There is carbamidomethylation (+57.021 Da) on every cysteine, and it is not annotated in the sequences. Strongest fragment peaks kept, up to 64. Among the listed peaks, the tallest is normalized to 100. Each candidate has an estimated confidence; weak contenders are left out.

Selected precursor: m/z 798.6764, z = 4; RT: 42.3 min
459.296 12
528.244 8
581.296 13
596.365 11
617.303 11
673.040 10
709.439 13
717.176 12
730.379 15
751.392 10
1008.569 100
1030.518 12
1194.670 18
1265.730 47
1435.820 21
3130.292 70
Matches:
#1 EGIVM[Oxidation]AINGQFPGPTIDAVAGDTVIIHVVNK - fairly high
Mods: oxidation on M5; Chemical formula: C142H231N37O44S; Monoisotopic mass: 3190.6696 Da; Precursor error: +2.1 ppm; Bonds covered: 9 of 30; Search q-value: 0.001; Order taken from the database: E1-A6, N8-F11, P12-D17, A18-V19, G21-I25, V28-K31
Annotated peaks:
459.296 y4
528.244 b5-H2O
581.296 int. PGPTID
596.365 y5
617.303 b6
709.439 y6
730.379 b7
1008.569 y20 2+
1194.670 y11
1265.730 y12
1435.820 y14

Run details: Species: Arabidopsis thaliana. The sample: strain: Col-0; time: 2.5 weeks growth; medium: soil, 16 hour photoperiod. The digesting enzyme was trypsin. What were the spectra measured on? Q Exactive.